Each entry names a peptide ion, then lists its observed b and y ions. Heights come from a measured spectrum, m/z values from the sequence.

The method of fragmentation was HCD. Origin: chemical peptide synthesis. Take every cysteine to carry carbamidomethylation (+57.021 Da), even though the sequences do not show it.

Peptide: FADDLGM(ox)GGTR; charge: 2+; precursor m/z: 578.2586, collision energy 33
175.1190;85 y1|219.1128;663 b2|276.1666;37 y2|333.1881;53 y3|334.1397;282 b3|354.1789;25 y7(2+)|390.2096;331 y4|411.6924;5 y8(2+)
449.1667;270 b4|537.2449;150 y5|562.2507;18 b5|594.2664;1000 y6|707.3505;371 y7|822.3774;266 y8|937.4044;592 y9|1008.4415;215 y10

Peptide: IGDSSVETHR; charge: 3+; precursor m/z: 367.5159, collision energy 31
156.5926;14 y2(2+)|171.1128;55 b2|175.1190;247 y1|207.1164;25 y3(2+)|271.6377;20 y4(2+)|286.1397;30 b3|312.1779;141 y2|321.1719;88 y5(2+)
364.6879;107 y6(2+)|373.1718;4 b4|408.2039;158 y7(2+)|413.2256;461 y3|460.2038;10 b5|465.7174;50 y8(2+)|494.2281;94 y9(2+)|542.2681;1000 y4
641.3365;467 y5|728.3686;344 y6|815.4006;209 y7

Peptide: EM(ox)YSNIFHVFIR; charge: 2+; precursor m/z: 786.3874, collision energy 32
175.1190;280 y1|277.0853;378 b2|288.2030;106 y2|409.7372;32 y6(2+)|435.2714;550 y3|440.1486;61 b3|466.2793;30 y7(2+)|523.3007;42 y8(2+)
527.1806;12 b4|534.3398;356 y4|566.8167;126 y9(2+)|641.2236;31 b5|648.3484;172 y10(2+)|671.3987;598 y5|721.8661;56 y11(2+)|818.4672;1000 y6
931.5512;301 y7|1038.4349;53 b8|1045.5941;347 y8|1132.6262;465 y9|1137.5034;22 b9|1284.5718;16 b10|1295.6896;458 y10

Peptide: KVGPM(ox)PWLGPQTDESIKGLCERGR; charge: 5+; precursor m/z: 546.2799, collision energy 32
175.1190;613 y1|194.6244;45 y3(2+)|228.1707;111 b2|232.1404;56 y2|265.1438;112 b5(2+)|283.1450;78 y7(3+)|285.1921;153 b3|382.2449;187 b4
388.2415;36 y3|392.5486;75 y10(3+)|406.7098;172 b7(2+)|424.2138;263 y7(2+)|435.5628;94 y11(3+)|463.2519;92 b8(2+)|473.9052;65 y12(3+)|488.2613;248 y8(2+)
491.7626;33 b9(2+)|507.5877;200 y13(3+)|529.2803;499 b5|540.2889;157 b10(2+)|544.8033;104 y9(2+)|550.2739;109 y14(3+)|582.6248;1000 y15(3+)|588.3193;270 y10(2+)
601.6320;615 y16(3+)|626.3331;97 b6|639.3267;156 y17(3+)|652.8406;342 y11(2+)|684.3592;66 b19(3+)|710.3541;421 y12(2+)|760.8779;919 y13(2+)|812.4124;178 b7
824.9072;337 y14(2+)|873.4336;97 y15(2+)|901.9443;188 y16(2+)|958.4863;107 y17(2+)|982.5179;38 b9

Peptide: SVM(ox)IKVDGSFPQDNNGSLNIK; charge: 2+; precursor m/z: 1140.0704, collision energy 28
147.1128;58 y1|334.1431;760 b3|374.2398;188 y3|447.2272;197 b4|487.3239;115 y4|631.3774;155 y6|674.3906;178 b6|745.4203;122 y7
789.4175;383 b7|859.4632;415 y8|916.9605;226 y17(2+)|973.5025;151 y18(2+)|1047.0203;264 y19(2+)|1080.5394;174 b10|1199.6014;1000 y11|1346.6699;200 y12
1420.6777;234 b13|1490.7234;411 y14|1605.7504;583 y15|1704.8187;434 y16|1832.9137;194 y17